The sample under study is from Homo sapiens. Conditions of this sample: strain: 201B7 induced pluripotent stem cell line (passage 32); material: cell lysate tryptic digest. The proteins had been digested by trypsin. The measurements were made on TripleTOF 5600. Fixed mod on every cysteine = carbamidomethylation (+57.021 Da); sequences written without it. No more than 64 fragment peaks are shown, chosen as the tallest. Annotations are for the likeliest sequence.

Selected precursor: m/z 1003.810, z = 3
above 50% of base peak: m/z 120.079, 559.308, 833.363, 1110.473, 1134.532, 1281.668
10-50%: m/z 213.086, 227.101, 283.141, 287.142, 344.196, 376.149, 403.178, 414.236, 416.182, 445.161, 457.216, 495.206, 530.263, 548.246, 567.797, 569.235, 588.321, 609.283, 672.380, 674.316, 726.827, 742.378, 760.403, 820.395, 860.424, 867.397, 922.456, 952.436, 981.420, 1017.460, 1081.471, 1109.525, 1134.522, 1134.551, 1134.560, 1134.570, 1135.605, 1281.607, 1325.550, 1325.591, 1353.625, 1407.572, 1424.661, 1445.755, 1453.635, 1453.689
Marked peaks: 1134.570 (y10), 567.797 (y10^2+), 1281.668 (y11 +F), 833.363 (b7), 1353.625 (b11), 726.827 (b12^2+ +V), 120.079 (immonium F)
What it could be:
  FRPNTGCFEPFVLYFPDYSIGNLQK (60%)
  something unlisted (40%)
Neutral mass: 3008.408 Da